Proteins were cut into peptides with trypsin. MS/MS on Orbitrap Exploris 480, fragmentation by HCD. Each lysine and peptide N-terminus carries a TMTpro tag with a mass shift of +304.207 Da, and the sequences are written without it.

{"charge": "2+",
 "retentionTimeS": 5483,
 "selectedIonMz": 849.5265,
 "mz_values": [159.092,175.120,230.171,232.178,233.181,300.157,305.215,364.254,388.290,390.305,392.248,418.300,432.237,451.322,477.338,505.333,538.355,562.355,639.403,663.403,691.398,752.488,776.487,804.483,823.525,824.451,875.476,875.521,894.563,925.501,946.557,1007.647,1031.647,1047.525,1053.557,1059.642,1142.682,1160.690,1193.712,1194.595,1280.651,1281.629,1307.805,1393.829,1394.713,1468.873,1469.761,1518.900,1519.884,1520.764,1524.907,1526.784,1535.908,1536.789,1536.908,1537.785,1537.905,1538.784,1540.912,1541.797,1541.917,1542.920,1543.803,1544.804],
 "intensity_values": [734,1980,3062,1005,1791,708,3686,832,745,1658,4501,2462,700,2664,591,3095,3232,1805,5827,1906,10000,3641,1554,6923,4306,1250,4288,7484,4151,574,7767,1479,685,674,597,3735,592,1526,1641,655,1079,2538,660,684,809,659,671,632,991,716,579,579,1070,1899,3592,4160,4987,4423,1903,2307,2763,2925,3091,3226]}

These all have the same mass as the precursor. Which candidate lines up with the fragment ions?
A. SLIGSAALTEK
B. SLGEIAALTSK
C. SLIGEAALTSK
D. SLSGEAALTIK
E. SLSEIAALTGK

Pick B, SLGEIAALTSK.

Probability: 99%
Peaks accounted for:
300.157 → LGE internal
305.215 → tag ion
364.254 → a1
392.248 → b1
451.322 → y1
477.338 → a2
505.333 → b2
538.355 → y2
562.355 → b3
639.403 → y3
663.403 → a4
691.398 → b4
752.488 → y4
776.487 → a5
804.483 → b5
823.525 → y5
875.521 → b6
894.563 → y6
946.557 → b7
1007.647 → y7
1031.647 → a8
1059.642 → b8
1142.682 → b9-18
1160.690 → b9
1193.712 → y9